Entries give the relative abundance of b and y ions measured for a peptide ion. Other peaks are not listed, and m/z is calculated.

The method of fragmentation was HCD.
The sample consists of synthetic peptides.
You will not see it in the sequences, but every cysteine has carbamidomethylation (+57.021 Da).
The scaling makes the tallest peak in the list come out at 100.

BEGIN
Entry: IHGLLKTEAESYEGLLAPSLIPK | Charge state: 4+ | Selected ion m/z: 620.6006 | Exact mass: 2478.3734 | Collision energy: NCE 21
147.113 | 1% <y1>
244.166 | 18% <y2>
251.150 | 4% <b2>
298.180 | 2% <b8^3>
308.172 | 1% <b3>
327.713 | 53% <y6^2>
357.250 | 2% <y3>
363.231 | 20% <y7^2>
419.773 | 9% <y8^2>
421.256 | 1% <b4>
446.766 | 1% <b8^2>
448.238 | 1% <b12^3>
470.334 | 1% <y4>
476.315 | 1% <y9^2>
491.252 | 3% <b13^3>
504.826 | 1% <y10^2>
510.260 | 10% <b14^3>
534.340 | 2% <b5>
546.806 | 1% <b10^2>
547.954 | 15% <b15^3>
557.366 | 2% <y5>
585.649 | 25% <b16^3>
590.322 | 3% <b11^2>
609.328 | 14% <b17^3>
654.419 | 100% <y6>
662.435 | 1% <b6>
671.854 | 5% <b12^2>
725.456 | 36% <y7>
736.375 | 6% <b13^2>
746.079 | 1% <b21^3>
764.886 | 72% <b14^2>
821.428 | 76% <b15^2>
838.540 | 17% <y8>
877.970 | 18% <b16^2>
913.488 | 8% <b17^2>
963.562 | 1% <b9>
1005.531 | 1% <b19^2>
1008.645 | 1% <y10>
1062.073 | 1% <b20^2>
1092.605 | 1% <b10>
1528.764 | 1% <b14>
END

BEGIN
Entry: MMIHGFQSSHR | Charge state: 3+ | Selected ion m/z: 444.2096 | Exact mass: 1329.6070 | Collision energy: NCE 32
156.593 | 2% <y2^2>
175.119 | 34% <y1>
200.109 | 3% <y3^2>
243.625 | 3% <y4^2>
257.119 | 1% <b4^2>
263.088 | 12% <b2>
285.630 | 1% <b5^2>
307.654 | 1% <y5^2>
312.178 | 10% <y2>
376.172 | 1% <b3>
381.188 | 1% <y6^2>
399.210 | 19% <y3>
409.699 | 5% <y7^2>
478.228 | 100% <y8^2>
486.242 | 49% <y4>
513.231 | 2% <b4>
534.770 | 9% <y9^2>
570.253 | 4% <b5>
600.291 | 12% <y10^2>
614.300 | 20% <y5>
717.321 | 5% <b6>
761.369 | 15% <y6>
818.390 | 70% <y7>
845.380 | 1% <b7>
955.449 | 12% <y8>
END

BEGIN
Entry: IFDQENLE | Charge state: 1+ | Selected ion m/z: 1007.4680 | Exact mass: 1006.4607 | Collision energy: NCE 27
148.060 | 2% <y1>
261.160 | 34% <b2>
375.187 | 9% <y3>
376.187 | 30% <b3>
504.245 | 51% <b4>
632.289 | 12% <y5>
633.288 | 83% <b5>
747.316 | 100% <y6>
747.331 | 100% <b6>
860.415 | 88% <b7>
894.384 | 3% <y7>
END

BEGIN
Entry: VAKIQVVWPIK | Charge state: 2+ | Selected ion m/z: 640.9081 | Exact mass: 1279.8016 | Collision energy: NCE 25
147.113 | 17% <y1>
171.113 | 7% <b2>
260.197 | 4% <y2>
299.208 | 22% <b3>
357.250 | 49% <y3>
412.292 | 41% <b4>
462.787 | 3% <b8^2>
511.313 | 7% <b9^2>
540.350 | 13% <b5>
543.329 | 40% <y4>
555.855 | 100% <y9^2>
567.855 | 1% <b10^2>
591.374 | 36% <y10^2>
639.419 | 16% <b6>
642.397 | 20% <y5>
738.487 | 29% <b7>
741.466 | 22% <y6>
869.524 | 65% <y7>
924.567 | 27% <b8>
982.608 | 58% <y8>
1021.619 | 1% <b9>
1110.703 | 10% <y9>
1134.703 | 8% <b10>
1181.740 | 2% <y10>
END

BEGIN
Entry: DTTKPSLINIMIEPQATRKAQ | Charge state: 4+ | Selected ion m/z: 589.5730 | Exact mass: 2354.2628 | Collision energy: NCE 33
147.076 | 25% <y1>
217.082 | 8% <b2>
218.114 | 3% <y2>
318.130 | 1% <b3>
346.208 | 2% <y3>
372.200 | 1% <b7^2>
401.730 | 3% <y7^2>
424.896 | 1% <y11^3>
428.742 | 2% <b8^2>
446.225 | 2% <b4>
450.257 | 100% <y8^2>
485.764 | 3% <b9^2>
502.310 | 2% <y4>
514.778 | 20% <y9^2>
542.306 | 3% <b10^2>
571.320 | 35% <y10^2>
603.357 | 5% <y5>
630.309 | 4% <b6>
636.840 | 47% <y11^2>
637.356 | 30% <y17^3>
674.394 | 8% <y6>
693.382 | 11% <y12^2>
743.393 | 29% <b7>
747.419 | 1% <y20^3>
750.404 | 9% <y13^2>
802.453 | 4% <y7>
806.946 | 1% <y14^2>
856.477 | 9% <b8>
899.506 | 32% <y8>
955.530 | 1% <y17^2>
970.520 | 12% <b9>
1028.548 | 7% <y9>
1083.604 | 2% <b10>
1141.632 | 3% <y10>
1272.673 | 1% <y11>
END

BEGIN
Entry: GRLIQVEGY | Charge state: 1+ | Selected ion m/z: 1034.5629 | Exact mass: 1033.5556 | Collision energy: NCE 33
182.081 | 6% <y1>
214.130 | 27% <b2>
239.103 | 8% <y2>
327.214 | 13% <b3>
368.145 | 6% <y3>
440.298 | 27% <b4>
467.214 | 7% <y4>
568.357 | 31% <b5>
595.272 | 13% <y5>
667.425 | 18% <b6>
796.468 | 100% <b7>
853.489 | 25% <b8>
977.541 | 3% <y8>
END

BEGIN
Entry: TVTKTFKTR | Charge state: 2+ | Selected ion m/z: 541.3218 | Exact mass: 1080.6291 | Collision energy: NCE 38
175.119 | 100% <y1>
201.123 | 10% <b2>
441.264 | 5% <y7^2>
551.330 | 4% <y4>
652.378 | 21% <y5>
780.473 | 7% <y6>
881.520 | 19% <y7>
END

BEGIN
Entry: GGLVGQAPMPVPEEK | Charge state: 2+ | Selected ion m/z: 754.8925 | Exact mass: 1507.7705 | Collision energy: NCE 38
147.113 | 9% <y1>
228.134 | 25% <b3>
276.155 | 20% <y2>
327.203 | 3% <b4>
405.198 | 2% <y3>
502.251 | 100% <y4>
698.372 | 24% <y6>
829.412 | 2% <y7>
926.465 | 15% <y8>
997.502 | 3% <y9>
END

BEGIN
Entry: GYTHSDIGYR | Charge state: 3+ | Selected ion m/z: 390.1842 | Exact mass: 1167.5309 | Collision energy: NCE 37
169.595 | 2% <y2^2>
175.119 | 75% <y1>
198.106 | 1% <y3^2>
221.092 | 13% <b2>
254.648 | 1% <y4^2>
331.132 | 1% <b6^2>
338.182 | 20% <y2>
395.204 | 100% <y3>
424.206 | 14% <y7^2>
459.199 | 3% <b4>
474.730 | 1% <y8^2>
508.288 | 93% <y4>
546.231 | 2% <b5>
623.315 | 16% <y5>
661.258 | 5% <b6>
710.347 | 60% <y6>
847.406 | 2% <y7>
948.453 | 1% <y8>
END

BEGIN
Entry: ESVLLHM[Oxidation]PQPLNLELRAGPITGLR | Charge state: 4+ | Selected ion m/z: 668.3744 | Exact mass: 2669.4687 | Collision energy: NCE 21
217.082 | 38% <b2>
316.150 | 16% <b3>
413.710 | 2% <b7^2>
429.234 | 5% <b4>
526.266 | 40% <b9^2>
540.658 | 19% <y15^3>
542.318 | 2% <b5>
574.792 | 4% <b10^2>
591.851 | 4% <y11^2>
615.695 | 4% <y17^3>
631.334 | 6% <b11^2>
648.393 | 5% <y12^2>
679.377 | 1% <b6>
688.356 | 2% <b12^2>
705.415 | 24% <y13^2>
710.393 | 11% <y19^3>
742.409 | 1% <b20^3>
748.088 | 18% <y20^3>
761.957 | 2% <y14^2>
785.782 | 34% <y21^3>
809.419 | 2% <b14^2>
810.483 | 100% <y15^2>
818.805 | 47% <y22^3>
826.413 | 4% <b7>
923.039 | 4% <y17^2>
1051.524 | 5% <b9>
END

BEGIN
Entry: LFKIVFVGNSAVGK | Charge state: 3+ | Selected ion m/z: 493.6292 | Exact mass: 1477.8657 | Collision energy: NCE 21
147.113 | 1% <y1>
204.134 | 7% <y2>
261.160 | 4% <b2>
288.161 | 1% <y6^2>
303.203 | 5% <y3>
316.672 | 3% <y7^2>
366.206 | 16% <y8^2>
374.240 | 7% <y4>
374.741 | 13% <b6^2>
389.255 | 2% <b3>
424.276 | 10% <b7^2>
439.740 | 7% <y9^2>
452.786 | 2% <b8^2>
461.272 | 11% <y5>
553.324 | 1% <b10^2>
575.315 | 19% <y6>
601.407 | 14% <b5>
609.864 | 19% <y12^2>
632.336 | 100% <y7>
683.398 | 21% <y13^2>
731.405 | 20% <y8>
748.476 | 52% <b6>
847.544 | 6% <b7>
878.473 | 5% <y9>
904.565 | 1% <b8>
END